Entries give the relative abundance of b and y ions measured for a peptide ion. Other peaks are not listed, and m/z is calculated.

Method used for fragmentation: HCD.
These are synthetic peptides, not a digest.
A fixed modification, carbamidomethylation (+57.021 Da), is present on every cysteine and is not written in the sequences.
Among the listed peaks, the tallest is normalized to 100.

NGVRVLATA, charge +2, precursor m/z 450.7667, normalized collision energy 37
172.072[17.2%] b2,191.103[75.0%] y2,214.124[3.0%] b4++,263.658[6.0%] b5++,271.140[10.9%] b3,427.241[36.6%] b4,526.310[41.4%] b5,630.393[15.4%] y6,639.394[65.5%] b6,710.431[100.0%] b7,
729.462[9.2%] y7,786.483[13.8%] y8,811.478[8.6%] b8

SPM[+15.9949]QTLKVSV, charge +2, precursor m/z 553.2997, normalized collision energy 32
118.086[20.0%] y1,185.092[24.0%] b2,205.118[100.0%] y2,304.187[9.4%] y3,332.127[7.1%] b3,401.710[8.7%] b7++,432.282[31.2%] y4,451.244[30.3%] b8++,460.186[14.5%] b4,461.257[13.1%] y8++,
494.760[18.2%] b9++,509.784[61.4%] y9++,545.366[15.9%] y5,561.234[21.1%] b5,646.413[21.2%] y6,674.318[39.2%] b6,774.472[19.4%] y7,802.413[22.0%] b7,901.481[28.2%] b8,921.507[21.0%] y8,
988.513[5.1%] b9

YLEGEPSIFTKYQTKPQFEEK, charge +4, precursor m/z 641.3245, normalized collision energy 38
147.113[35.1%] y1,276.155[18.9%] y2,277.155[44.6%] b2,389.193[9.4%] y6++,405.198[6.7%] y3,406.197[6.7%] b3,552.266[22.0%] y4,596.317[6.8%] y14+++,657.679[16.0%] y16+++,713.372[16.1%] y11++,
763.896[19.5%] y12++,777.378[100.0%] y6,837.430[27.3%] y13++,893.972[9.7%] y14++,905.473[13.7%] y7,937.488[15.4%] y15++,986.015[15.6%] y16++,1006.520[20.2%] y8,1134.579[11.0%] y9,1297.642[20.1%] y10,
1425.737[7.0%] y11

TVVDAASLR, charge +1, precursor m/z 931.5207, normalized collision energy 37
175.119[43.8%] y1,201.123[42.8%] b2,288.203[7.2%] y2,300.192[4.9%] b3,375.235[6.5%] y3,415.219[14.2%] b4,446.272[5.4%] y4,486.256[7.7%] b5,517.309[100.0%] y5,557.293[3.5%] b6,
632.336[3.8%] y6,644.325[2.8%] b7,731.405[1.9%] y7,830.473[2.0%] y8

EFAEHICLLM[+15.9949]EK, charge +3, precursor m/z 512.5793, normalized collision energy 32
147.113[27.1%] y1,276.155[20.3%] y2,277.118[10.8%] b2,423.191[46.1%] y3,530.270[100.0%] y8++,536.275[63.3%] y4,594.791[27.3%] y9++,630.310[97.7%] y10++,649.359[41.3%] y5,703.844[8.5%] y11++,
809.390[79.8%] y6,922.474[49.9%] y7,1059.533[3.9%] y8,1113.540[2.4%] b9